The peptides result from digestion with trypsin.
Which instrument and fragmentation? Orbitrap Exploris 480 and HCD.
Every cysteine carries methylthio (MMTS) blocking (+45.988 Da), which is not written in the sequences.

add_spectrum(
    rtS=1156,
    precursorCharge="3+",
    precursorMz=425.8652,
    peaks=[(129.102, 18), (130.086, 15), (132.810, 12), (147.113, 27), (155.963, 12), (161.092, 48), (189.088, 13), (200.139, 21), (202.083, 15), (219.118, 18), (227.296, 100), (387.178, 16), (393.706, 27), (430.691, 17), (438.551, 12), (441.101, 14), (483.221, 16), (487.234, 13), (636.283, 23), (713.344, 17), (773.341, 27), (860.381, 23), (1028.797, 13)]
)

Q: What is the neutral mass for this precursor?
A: Taking the proton mass 1.00728 off the m/z and then multiplying by 3 gives 1274.574 Da.

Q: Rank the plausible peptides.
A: TSNLSHETSGDK (confident)

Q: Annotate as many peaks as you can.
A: {"129.10": "y1-18", "130.09": "y1-17", "147.11": "y1", "161.09": "a2", "189.09": "b2", "202.08": "int. SN", "387.18": "y7^2", "430.69": "y8^2", "487.23": "y9^2", "636.28": "y6", "773.34": "y7", "860.38": "y8"}